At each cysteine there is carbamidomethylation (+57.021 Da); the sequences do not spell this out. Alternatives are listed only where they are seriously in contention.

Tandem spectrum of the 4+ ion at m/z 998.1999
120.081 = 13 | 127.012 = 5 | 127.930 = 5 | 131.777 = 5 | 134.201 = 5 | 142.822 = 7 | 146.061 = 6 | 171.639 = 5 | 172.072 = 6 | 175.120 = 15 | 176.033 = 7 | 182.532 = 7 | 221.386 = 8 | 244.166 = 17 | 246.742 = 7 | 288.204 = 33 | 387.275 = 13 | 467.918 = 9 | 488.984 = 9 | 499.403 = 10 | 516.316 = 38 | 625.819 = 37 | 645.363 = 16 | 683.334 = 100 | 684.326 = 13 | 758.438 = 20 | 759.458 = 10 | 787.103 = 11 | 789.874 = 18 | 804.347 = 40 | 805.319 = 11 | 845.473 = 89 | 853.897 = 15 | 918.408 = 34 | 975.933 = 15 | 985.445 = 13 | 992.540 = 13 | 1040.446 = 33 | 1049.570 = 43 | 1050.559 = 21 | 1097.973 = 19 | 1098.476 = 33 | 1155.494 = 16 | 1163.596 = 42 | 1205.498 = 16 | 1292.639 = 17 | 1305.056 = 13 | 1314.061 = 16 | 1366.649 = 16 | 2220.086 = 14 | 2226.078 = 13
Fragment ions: F immonium (120.081), int NG (172.072), y1 (175.120), y2 (288.204), y3 (387.275), y4 (516.316), b10 2+ (625.819), y5 (645.363), b11 2+ (683.334), y6 (758.438), y7 (845.473), b14 2+ (853.897), b15 2+ (918.408), b16 2+ (975.933), y8 (992.540), b17 2+ (1040.446), y9 (1049.570), b18 2+ (1097.973), b18 2+ iso1 (1098.476), y10 (1163.596), b20 2+ (1205.498), y11 (1292.639), b22-NH3 2+ (1305.056)
Potential peptides:
1) RPWRPEEAVEDPDEEDEDNTSEAENGFSLEEVLR as its M+1 isotope 80%
2) RPWRPEEAVEDPDEEDEDN[Deamidated]TSEAENGFSLEEVLR 5%
From protein: CCAAT/enhancer-binding protein zeta (CEBPZ, Q03701)
Observed mass: 3988.770 Da (M+1 peak)

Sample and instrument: The sample under study is from Homo sapiens. Protease for the digest: trypsin. Dissociation method: HCD.